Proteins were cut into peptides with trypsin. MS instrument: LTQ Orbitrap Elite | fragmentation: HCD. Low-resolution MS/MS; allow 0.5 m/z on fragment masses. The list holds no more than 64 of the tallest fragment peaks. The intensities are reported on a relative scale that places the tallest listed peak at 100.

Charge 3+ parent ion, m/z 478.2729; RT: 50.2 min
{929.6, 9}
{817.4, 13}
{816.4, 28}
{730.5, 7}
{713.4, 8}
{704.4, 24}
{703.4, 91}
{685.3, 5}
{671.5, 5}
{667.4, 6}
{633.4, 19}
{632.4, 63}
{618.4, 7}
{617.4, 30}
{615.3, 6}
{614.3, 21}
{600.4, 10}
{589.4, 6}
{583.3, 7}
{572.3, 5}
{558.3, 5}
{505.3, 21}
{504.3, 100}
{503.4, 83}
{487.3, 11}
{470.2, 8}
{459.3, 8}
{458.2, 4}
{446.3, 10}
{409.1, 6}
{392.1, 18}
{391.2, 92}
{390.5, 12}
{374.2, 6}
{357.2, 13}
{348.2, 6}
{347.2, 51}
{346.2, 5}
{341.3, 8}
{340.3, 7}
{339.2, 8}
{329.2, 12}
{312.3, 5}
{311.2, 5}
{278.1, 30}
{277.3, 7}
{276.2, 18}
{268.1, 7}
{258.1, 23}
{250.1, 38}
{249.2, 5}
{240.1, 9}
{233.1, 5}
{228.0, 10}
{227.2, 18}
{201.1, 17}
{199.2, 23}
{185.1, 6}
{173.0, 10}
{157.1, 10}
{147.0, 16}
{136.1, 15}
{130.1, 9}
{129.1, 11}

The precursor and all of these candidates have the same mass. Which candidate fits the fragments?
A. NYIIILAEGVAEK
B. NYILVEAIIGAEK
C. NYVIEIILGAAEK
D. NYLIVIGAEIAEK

Option A. Matched b and y fragment ions: 15 for A, 7 for B, 4 for C and 8 for D.

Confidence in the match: firm, 99%
What each peak is:
147.0 y1
276.2 y2
347.2 y3
446.3 y4
503.4 y5
632.4 y6
703.4 y7
816.4 y8
929.6 y9
278.1 b2
391.2 b3
504.3 b4
617.4 b5
730.5 b6
129.1 y1-H2O
258.1 y2-H2O
329.2 y3-H2O
614.3 y6-H2O
685.3 y7-H2O
374.2 b3-NH3
487.3 b4-NH3
600.4 b5-NH3
250.1 a2
589.4 a5
136.1 immonium Y
392.1 b3 13C
505.3 b4 13C
618.4 b5 13C
633.4 y6 13C
704.4 y7 13C
817.4 y8 13C